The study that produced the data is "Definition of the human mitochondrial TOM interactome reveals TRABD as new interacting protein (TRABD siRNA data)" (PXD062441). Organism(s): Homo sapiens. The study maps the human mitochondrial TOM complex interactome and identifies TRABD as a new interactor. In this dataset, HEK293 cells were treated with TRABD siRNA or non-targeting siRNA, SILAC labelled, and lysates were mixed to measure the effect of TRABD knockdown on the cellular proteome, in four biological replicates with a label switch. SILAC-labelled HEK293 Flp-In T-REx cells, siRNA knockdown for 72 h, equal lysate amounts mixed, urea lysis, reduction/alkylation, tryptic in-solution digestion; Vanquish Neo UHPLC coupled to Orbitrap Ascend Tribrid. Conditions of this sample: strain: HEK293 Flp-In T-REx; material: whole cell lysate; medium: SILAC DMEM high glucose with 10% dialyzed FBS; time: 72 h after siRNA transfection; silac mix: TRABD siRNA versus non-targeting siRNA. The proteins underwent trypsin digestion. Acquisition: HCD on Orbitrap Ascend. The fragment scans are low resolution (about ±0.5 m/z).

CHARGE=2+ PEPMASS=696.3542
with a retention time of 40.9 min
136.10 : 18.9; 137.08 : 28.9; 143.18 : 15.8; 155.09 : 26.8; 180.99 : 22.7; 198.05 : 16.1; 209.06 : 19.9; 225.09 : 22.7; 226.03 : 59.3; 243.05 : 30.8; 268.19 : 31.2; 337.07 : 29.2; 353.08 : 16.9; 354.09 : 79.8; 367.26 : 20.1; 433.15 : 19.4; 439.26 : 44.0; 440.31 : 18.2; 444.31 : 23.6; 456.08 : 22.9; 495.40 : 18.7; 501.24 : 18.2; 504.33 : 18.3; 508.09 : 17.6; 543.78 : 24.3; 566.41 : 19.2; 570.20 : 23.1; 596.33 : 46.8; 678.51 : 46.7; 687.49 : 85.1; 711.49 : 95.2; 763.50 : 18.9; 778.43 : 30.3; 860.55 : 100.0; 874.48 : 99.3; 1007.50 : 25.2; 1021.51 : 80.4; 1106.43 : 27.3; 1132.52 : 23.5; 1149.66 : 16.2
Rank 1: QNQFYDTQVIK[Label:13C(6)15N(2)]
Conf.: confident
Mods: a heavy SILAC label on K11
Explained intensity: 62%
Backbone bonds with an ion: 9 of 10
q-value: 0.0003
Species: Homo sapiens
Peak identities:
136.10 : 18.9 "imm(Y)"; 137.08 : 28.9 "y1-H2O"; 143.18 : 15.8 "unknown"; 155.09 : 26.8 "y1"; 180.99 : 22.7 "unknown"; 198.05 : 16.1 "unknown"; 209.06 : 19.9 "unknown"; 225.09 : 22.7 "b2-H2O"; 226.03 : 59.3 "b2-NH3"; 243.05 : 30.8 "b2"; 268.19 : 31.2 "y2"; 337.07 : 29.2 "unknown"; 353.08 : 16.9 "b3-H2O"; 354.09 : 79.8 "b3-NH3"; 367.26 : 20.1 "y3"; 433.15 : 19.4 "unknown"; 439.26 : 44.0 "unknown"; 440.31 : 18.2 "unknown"; 444.31 : 23.6 "unknown"; 456.08 : 22.9 "unknown"; 495.40 : 18.7 "y4"; 501.24 : 18.2 "b4-NH3"; 504.33 : 18.3 "unknown"; 508.09 : 17.6 "unknown"; 543.78 : 24.3 "unknown"; 566.41 : 19.2 "y9-H2O++"; 570.20 : 23.1 "unknown"; 596.33 : 46.8 "y5"; 678.51 : 46.7 "unknown"; 687.49 : 85.1 "precursor-H2O++"; 711.49 : 95.2 "y6"; 763.50 : 18.9 "unknown"; 778.43 : 30.3 "unknown"; 860.55 : 100.0 "unknown"; 874.48 : 99.3 "y7"; 1007.50 : 25.2 "unknown"; 1021.51 : 80.4 "y8"; 1106.43 : 27.3 "b9-H2O"; 1132.52 : 23.5 "y9-NH3"; 1149.66 : 16.2 "y9"